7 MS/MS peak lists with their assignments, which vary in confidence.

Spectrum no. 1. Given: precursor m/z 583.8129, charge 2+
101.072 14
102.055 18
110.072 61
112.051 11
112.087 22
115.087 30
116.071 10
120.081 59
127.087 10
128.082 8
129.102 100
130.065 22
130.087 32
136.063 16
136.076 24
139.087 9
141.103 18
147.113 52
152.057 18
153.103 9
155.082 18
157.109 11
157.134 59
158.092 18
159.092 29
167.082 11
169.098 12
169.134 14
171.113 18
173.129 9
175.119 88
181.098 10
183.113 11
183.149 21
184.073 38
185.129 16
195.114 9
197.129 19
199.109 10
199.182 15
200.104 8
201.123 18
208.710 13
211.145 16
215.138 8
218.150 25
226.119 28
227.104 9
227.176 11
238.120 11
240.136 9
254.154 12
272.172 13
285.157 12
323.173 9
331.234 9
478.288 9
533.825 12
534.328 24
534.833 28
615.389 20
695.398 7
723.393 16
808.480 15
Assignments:
- 147.113: y1+ +K
- 218.150: y2+ +A
- 331.234: y3+ +L
- 615.389: y6+ +GNL
- 185.129: b2+ +AI
- 129.102: y1-H2O+
- 130.087: y1-NH3+
- 201.123: y2-NH3+
- 157.134: a2+
- 285.157: int. LGN
Sequence: AISS[Phospho]LGNLLAK [toss-up, 55%] or AIS[Phospho]SLGNLLAK [toss-up, 45%]
Observed mass: 1165.611 Da

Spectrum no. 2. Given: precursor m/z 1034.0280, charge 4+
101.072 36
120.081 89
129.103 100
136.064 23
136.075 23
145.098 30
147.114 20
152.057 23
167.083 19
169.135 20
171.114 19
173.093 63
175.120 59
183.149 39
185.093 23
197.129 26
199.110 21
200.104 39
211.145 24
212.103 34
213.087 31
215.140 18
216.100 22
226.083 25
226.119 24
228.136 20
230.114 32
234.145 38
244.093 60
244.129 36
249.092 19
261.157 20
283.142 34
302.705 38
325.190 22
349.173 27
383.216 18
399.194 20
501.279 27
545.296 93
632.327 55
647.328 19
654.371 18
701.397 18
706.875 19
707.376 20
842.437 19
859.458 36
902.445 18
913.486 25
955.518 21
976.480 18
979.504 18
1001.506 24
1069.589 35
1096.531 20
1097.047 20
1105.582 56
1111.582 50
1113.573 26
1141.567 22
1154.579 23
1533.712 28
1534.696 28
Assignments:
- 147.114: y1+ +K
- 234.145: y2+ +S
- 349.173: y3+ +D
- 545.296: y5+ +PV
- 632.327: y6+ +S
- 859.458: y8+ +NI
- 1069.589: y10+ +PI
- 1154.579: y22++
- 842.437: b8+
- 955.518: b9+ +L
- 706.875: b13++
- 913.486: b17++
- 129.103: y1-H2O+
- 1097.047: y21-H2O++
- 1105.582: y22-H3PO4++
- 226.119: int. AAT-H2O
- 244.129: int. AAT
- 325.190: int. PIN
- 101.072: immonium Q
- 707.376: b13++ isotope
Sequence: KLEAATNNLTLNEAQTLPPSPHETGVVAS[Phospho]PINISPVDSK [toss-up, 55%] or KLEAATNNLTLNEAQTLPPS[Phospho]PHETGVVASPINISPVDSK [long shot, 30%]
Observed mass: 4132.083 Da

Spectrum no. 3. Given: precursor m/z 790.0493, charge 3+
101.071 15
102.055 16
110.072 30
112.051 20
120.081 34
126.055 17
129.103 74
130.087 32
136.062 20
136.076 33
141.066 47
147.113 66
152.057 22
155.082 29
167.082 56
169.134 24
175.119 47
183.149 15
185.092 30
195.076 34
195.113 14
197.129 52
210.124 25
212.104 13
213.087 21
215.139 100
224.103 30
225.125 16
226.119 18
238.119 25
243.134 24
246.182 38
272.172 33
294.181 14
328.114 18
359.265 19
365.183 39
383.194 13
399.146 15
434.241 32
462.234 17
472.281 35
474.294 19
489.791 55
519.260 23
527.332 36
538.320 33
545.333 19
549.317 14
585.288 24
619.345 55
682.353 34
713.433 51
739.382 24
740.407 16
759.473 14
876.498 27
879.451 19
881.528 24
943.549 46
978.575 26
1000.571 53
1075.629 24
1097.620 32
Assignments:
- 175.119: y1+ +R
- 713.433: y7+
- 549.317: y10++ +QQK
- 879.451: y16++
- 155.082: b2-H3PO4+
- 101.071: immonium Q
- 102.055: immonium E
Sequence: AT[Phospho]TDAAMTLEEGQQKPTGILGR [long shot, 35%] or ATT[Phospho]DAAMTLEEGQQKPTGILGR [long shot, 10%] or ATTDAAMT[Phospho]LEEGQQKPTGILGR [long shot, 10%]
Observed mass: 2367.126 Da

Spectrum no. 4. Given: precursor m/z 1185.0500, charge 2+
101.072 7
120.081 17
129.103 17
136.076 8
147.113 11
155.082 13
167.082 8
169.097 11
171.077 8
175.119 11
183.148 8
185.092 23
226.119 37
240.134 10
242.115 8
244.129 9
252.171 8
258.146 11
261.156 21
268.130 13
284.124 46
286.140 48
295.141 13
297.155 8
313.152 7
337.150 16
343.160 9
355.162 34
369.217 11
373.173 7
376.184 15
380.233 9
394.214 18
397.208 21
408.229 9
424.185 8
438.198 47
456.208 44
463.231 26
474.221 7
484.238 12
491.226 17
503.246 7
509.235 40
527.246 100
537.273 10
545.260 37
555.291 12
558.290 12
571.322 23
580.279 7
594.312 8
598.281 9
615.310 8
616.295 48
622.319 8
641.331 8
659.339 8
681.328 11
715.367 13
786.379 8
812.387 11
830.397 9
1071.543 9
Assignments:
- 147.113: y1+ +K
- 261.156: y2+ +N
- 376.184: y3+ +D
- 185.092: b2+ +[Acetyl]-AA
- 286.140: b3+ +T
- 373.173: b4+ +S
- 474.221: b5+ +T
- 545.260: b6+ +A
- 616.295: b7+ +A
- 715.367: b8+ +V
- 830.397: b9+ +D
- 1071.543: b11+ +QL
- 129.103: y1-H2O+
- 244.129: y2-NH3+
- 558.290: y5-H3PO4+
- 659.339: y6-H3PO4+
- 167.082: b2-H2O+
- 268.130: b3-H2O+
- 355.162: b4-H2O+
- 456.208: b5-H2O+
- 527.246: b6-H2O+
- 598.281: b7-H2O+
- 812.387: b9-H2O+
- 258.146: a3+
- 343.160: int. VDQ
- 101.072: immonium Q
Sequence: [Acetyl]-AATSTAAVDQLAADLGNTS[Phospho]LDNK [very likely, 90%] or [Acetyl]-AATSTAAVDQLAADLGNT[Phospho]SLDNK [long shot, 5%]
Share of listed intensity explained: 49% | Observed mass: 2368.085 Da

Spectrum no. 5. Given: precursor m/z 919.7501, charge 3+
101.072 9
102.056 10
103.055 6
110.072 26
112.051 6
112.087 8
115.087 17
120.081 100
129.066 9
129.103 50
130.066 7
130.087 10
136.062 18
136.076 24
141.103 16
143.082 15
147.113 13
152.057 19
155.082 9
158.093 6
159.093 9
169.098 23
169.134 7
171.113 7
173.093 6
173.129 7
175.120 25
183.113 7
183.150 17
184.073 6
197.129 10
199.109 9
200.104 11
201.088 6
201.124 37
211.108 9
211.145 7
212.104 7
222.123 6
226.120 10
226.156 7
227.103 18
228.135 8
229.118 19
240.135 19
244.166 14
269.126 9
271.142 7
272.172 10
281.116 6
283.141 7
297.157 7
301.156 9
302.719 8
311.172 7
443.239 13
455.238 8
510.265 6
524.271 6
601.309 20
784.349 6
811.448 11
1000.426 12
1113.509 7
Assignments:
- 175.120: y1+ +R
- 524.271: y4+ +AMF
- 784.349: y6+ +ME
- 1000.426: y8+ +SE
- 1113.509: y9+ +I
- 200.104: b2+ +AQ
- 158.093: y1-NH3+
- 269.126: b3-H3PO4+
- 510.265: b6-H3PO4+
- 101.072: immonium Q
- 102.056: immonium E
- 110.072: immonium H
- 112.087: immonium R-NH3
- 120.081: immonium F
Sequence: AQS[Phospho]LAGHRPSSTELEISEMEAMFR [likely, 65%] or AQSLAGHRPS[Phospho]STELEISEMEAMFR [long shot, 10%] or AQSLAGHRPSST[Phospho]ELEISEMEAMFR [long shot, 10%] or AQSLAGHRPSS[Phospho]TELEISEMEAMFR [long shot, 10%]
Observed mass: 2756.228 Da

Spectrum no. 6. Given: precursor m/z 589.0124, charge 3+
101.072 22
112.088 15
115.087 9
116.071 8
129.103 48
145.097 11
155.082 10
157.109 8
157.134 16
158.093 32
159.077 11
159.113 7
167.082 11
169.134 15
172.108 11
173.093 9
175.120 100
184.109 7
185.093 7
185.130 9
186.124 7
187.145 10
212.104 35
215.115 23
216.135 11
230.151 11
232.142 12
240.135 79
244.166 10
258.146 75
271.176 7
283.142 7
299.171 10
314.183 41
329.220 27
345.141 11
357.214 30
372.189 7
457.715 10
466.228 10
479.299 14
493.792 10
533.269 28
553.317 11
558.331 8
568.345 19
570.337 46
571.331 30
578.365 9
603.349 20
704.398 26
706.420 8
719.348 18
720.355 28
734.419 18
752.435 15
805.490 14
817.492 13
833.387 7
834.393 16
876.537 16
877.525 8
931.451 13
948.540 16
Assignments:
- 244.166: y2+ +PK
- 230.151: y4++ +SK
- 603.349: y6+ +GS
- 704.398: y7+ +T
- 817.492: y8+ +I
- 568.345: b6+
- 752.435: b8+ +PS
- 129.103: y1-H2O+
- 479.299: b5-H2O+
- 734.419: b8-H2O+
Sequence: KPASLAPSPVITGSSKPK [very likely, 90%]
Share of listed intensity explained: 16% | Observed mass: 1764.015 Da

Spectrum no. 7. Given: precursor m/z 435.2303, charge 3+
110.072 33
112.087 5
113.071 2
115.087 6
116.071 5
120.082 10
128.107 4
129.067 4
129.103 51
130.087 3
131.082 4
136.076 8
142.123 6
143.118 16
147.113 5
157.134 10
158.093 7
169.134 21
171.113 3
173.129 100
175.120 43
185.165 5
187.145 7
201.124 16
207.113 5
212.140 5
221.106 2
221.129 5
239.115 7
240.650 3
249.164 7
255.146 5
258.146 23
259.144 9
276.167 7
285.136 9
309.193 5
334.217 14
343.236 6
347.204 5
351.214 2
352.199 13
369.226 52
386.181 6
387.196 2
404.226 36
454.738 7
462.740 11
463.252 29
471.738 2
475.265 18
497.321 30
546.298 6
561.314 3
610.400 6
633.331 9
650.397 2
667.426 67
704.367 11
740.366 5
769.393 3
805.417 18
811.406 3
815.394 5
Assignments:
- 175.120: y1+ +R
- 276.167: y2+ +T
- 347.204: y3+ +A
- 404.226: y4+ +G
- 475.265: y5+ +A
- 546.298: y6+ +A
- 633.331: y7+ +S
- 704.367: y8+ +A
- 805.417: y9+ +T
- 471.738: y10++ +H
- 158.093: y1-NH3+
- 259.144: y2-NH3+
- 387.196: y4-NH3+
- 462.740: y10-H2O++
- 740.366: b7-H2O+
- 811.406: b8-H2O+
- 187.145: a2+
- 334.217: a3+
- 386.181: int. TFH
- 110.072: immonium H
- 112.087: immonium R-NH3
- 120.082: immonium F
Sequence: ITFHTASAAGATR [near certain, 99%]
Share of listed intensity explained: 32% | Observed mass: 1302.669 Da

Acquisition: Source species: Neurospora crassa. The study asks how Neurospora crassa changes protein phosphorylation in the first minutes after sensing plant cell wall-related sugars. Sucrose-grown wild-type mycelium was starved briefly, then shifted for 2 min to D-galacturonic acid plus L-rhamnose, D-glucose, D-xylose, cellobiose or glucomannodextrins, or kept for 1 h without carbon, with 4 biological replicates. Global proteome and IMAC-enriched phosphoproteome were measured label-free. The peptides result from digestion with trypsin. Measured on Q Exactive.